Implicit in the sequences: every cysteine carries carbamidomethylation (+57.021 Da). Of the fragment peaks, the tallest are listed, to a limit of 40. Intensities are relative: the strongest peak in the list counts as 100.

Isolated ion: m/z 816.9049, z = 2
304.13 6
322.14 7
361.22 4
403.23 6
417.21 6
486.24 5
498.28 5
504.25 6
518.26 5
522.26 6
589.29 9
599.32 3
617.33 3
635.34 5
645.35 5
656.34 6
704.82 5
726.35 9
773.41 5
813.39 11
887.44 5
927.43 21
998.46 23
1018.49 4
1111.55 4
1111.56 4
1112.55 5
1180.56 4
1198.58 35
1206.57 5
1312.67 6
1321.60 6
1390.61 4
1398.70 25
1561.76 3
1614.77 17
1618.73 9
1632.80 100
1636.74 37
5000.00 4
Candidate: AYSISLANSHADLDR (very high)
Elemental formula: C69H109N21O25
Calculated monoisotopic mass: 1631.7903 Da
Bond coverage: 12 of 14
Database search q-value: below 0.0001
Order not shown by the fragments: L13-R15
Marked peaks: 304.13 -> b3-18, 322.14 -> b3, 403.23 -> y3, 417.21 -> b4-18, 504.25 -> b5-18, 518.26 -> y4, 522.26 -> b5, 589.29 -> y5, 617.33 -> b6-18, 635.34 -> b6, 656.34 -> y12(2+), 726.35 -> y6, 813.39 -> y7, 927.43 -> y8, 998.46 -> y9, 1111.55 -> y10, 1112.55 -> y10 iso1, 1198.58 -> y11, 1398.70 -> y13, 1561.76 -> y14, 1632.80 -> parent

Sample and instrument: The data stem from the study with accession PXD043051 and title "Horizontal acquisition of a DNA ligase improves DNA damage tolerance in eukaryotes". Organism: Adineta vaga. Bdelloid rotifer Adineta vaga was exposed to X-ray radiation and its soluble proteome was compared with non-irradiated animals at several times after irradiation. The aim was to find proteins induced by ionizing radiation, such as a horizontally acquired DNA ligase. The sample: material: whole animal soluble protein extract. The peptides result from digestion with trypsin. Mass spectrometer: timsTOF Pro.